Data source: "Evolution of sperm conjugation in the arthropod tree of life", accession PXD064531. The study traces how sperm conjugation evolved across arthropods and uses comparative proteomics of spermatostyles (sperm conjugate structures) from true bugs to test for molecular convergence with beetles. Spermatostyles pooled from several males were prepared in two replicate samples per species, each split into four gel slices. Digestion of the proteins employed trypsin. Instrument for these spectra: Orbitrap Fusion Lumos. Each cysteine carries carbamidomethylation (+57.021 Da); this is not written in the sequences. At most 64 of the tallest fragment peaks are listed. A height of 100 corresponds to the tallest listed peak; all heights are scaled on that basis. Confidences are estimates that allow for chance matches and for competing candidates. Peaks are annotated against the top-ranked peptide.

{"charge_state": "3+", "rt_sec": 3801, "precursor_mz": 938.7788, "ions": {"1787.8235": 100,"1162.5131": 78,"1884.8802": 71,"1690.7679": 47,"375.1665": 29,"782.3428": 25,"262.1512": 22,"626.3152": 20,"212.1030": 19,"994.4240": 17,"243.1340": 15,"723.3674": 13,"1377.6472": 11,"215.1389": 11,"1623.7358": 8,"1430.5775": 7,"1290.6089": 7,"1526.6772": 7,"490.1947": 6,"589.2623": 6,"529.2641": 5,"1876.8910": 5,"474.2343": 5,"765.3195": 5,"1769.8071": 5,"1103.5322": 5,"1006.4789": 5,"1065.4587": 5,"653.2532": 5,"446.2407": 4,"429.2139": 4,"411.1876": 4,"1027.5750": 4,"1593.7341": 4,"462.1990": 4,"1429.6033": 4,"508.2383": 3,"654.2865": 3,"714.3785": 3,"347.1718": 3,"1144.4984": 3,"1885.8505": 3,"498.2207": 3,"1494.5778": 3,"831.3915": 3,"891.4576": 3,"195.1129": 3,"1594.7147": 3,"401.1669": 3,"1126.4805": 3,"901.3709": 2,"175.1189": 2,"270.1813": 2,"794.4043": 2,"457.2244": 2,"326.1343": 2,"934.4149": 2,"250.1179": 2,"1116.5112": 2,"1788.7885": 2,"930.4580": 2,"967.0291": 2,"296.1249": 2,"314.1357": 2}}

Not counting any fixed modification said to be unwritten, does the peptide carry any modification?
No modifications to list.

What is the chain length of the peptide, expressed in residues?
It contains 26 residues.

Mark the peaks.
175.1189 (y_1 +R); 262.1512 (y_2 +S); 654.2865 (y_6); 782.3428 (y_7 +Q); 994.4240 (y_9 +PD); 1065.4587 (y_10 +A); 1162.5131 (y_11 +P); 1290.6089 (y_12 +K); 1377.6472 (y_13 +S); 1690.7679 (y_16 +PSE); 1787.8235 (y_17 +P); 1884.8802 (y_18 +P); 243.1340 (b_2 +IE); 831.3915 (b_7); 930.4580 (b_8 +V); 765.3195 (y_7-17); 1144.4984 (y_11-18); 1769.8071 (y_17-18); 215.1389 (a_2); 195.1129 (internal PP); 212.1030 (internal PN); 296.1249 (internal PSE-18); 314.1357 (internal PSE); 375.1665 (internal PNY); 401.1669 (internal PSES); 411.1876 (internal PPSE); 474.2343 (internal PNYV); 490.1947 (internal DPNY); 498.2207 (internal PPSES); 508.2383 (internal PPPSE); 529.2641 (internal PSESK); 626.3152 (internal PPSESK)

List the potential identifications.
  IEVDPNYVPPPSESKPAPDQGYGDSR - almost certain, 99%